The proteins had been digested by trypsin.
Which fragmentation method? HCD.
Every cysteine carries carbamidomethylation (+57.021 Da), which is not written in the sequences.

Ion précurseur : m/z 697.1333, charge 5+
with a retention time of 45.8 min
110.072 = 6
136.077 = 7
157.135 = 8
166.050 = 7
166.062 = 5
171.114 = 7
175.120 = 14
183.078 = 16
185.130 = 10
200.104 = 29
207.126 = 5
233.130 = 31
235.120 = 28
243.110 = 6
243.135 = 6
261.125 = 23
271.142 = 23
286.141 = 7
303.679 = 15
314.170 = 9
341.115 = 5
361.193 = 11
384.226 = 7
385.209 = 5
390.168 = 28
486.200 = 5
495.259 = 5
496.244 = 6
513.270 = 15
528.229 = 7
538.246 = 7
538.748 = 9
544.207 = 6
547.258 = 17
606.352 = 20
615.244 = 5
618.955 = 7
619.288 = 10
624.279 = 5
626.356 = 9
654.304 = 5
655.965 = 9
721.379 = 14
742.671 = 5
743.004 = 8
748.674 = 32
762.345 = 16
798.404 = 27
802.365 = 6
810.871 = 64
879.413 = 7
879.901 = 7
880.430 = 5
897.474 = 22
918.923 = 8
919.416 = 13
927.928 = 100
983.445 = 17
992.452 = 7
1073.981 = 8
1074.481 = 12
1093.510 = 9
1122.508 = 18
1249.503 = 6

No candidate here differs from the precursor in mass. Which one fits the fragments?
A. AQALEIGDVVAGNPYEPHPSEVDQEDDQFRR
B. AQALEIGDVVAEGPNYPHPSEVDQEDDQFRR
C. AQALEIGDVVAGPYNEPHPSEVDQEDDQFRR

Chosen: A (AQALEIGDVVAGNPYEPHPSEVDQEDDQFRR). Ion types: b and y; matched: 23 for A, 20 for B and 21 for C.

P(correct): 0.99
What each peak is: 175.120 [y1], 606.352 [y4], 303.679 [y4^2], 721.379 [y5], 361.193 [y5^2], 1093.510 [y8], 547.258 [y8^2], 654.304 [y10^2], 762.345 [y12^2], 810.871 [y13^2], 927.928 [y15^2], 618.955 [y15^3], 992.452 [y16^2], 1073.981 [y17^2], 1122.508 [y18^2], 748.674 [y18^3], 200.104 [b2], 271.142 [b3], 384.226 [b4], 513.270 [b5], 626.356 [b6], 798.404 [b8], 897.474 [b9], 538.748 [y8-NH3^2], 802.365 [y13-NH3^2], 918.923 [y15-H2O^2], 919.416 [y15-NH3^2], 983.445 [y16-H2O^2], 183.078 [b2-NH3], 495.259 [b5-H2O], 496.244 [b5-NH3], 157.135 [int(AL-CO)], 171.114 [int(IG)], 185.130 [int(AL)], 207.126 [int(PH-CO)], 233.130 [int(PY-CO)], 235.120 [int(PH)], 243.110 [int(AGN)], 243.135 [int(LE)], 261.125 [int(PY)], 286.141 [int(IGD)], 385.209 [int(IGDV)], 390.168 [int(PYE)], 624.279 [int(PYEPH)], 110.072 [imm(H)], 136.077 [imm(Y)], 619.288 [y15^3 iso1], 1074.481 [y17^2 iso1]